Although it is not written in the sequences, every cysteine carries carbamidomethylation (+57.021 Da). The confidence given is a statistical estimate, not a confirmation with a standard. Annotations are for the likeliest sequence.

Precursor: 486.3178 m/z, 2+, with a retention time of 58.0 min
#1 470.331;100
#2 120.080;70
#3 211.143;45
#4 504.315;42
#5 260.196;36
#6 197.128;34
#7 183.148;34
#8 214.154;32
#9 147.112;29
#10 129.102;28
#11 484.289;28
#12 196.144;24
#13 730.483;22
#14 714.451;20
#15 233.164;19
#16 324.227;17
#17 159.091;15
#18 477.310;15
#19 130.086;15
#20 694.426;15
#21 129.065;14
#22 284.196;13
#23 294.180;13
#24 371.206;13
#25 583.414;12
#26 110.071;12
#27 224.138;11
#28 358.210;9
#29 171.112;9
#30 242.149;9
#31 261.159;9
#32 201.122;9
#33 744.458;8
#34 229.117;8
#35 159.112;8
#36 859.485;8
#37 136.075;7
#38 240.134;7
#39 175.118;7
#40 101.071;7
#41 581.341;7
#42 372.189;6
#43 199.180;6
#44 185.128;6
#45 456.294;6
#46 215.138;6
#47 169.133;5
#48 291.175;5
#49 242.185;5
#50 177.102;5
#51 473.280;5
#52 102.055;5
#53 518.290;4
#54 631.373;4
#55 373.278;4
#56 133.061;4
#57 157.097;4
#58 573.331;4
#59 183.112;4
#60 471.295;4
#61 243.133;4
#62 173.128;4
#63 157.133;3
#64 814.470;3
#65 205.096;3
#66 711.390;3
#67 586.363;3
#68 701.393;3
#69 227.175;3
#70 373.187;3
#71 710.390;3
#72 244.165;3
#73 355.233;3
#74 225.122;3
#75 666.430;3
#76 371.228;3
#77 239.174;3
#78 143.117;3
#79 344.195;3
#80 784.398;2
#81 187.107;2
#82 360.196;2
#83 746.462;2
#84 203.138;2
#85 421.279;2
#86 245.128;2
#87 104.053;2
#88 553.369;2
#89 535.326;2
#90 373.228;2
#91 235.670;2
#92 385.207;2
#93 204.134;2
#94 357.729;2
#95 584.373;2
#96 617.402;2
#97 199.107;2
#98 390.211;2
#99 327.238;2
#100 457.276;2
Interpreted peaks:
y1 +K	147.112
y2 +L	260.196
y3 +I	373.278
y5 +PI	583.414
y6 +F	730.483
b2 +QL	242.149
y1-H2O	129.102
y1-NH3	130.086
y2-H2O	242.185
b2-H2O	224.138
b2-NH3	225.122
b3-H2O	371.206
b3-NH3	372.189
b5-H2O	581.341
b6-H2O	694.426
a1	101.071
a2	214.154
precursor-H2O++	477.310
internal PII	324.227
internal LFP	358.210
internal LFPI	471.295
immonium F	120.080
Sequences that fit:
* QLFPIILK (tentative, 55%)
* QLFIPILK (tentative, 45%)
The peaks leave doubt about the order of one residue pair.

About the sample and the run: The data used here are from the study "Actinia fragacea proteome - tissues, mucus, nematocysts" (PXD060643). Species: Actinia fragacea. Recorded for this sample: extract: SDT buffer protein extract, trypsin digest. The protease here was trypsin. The mass spectrometer was Q Exactive HF.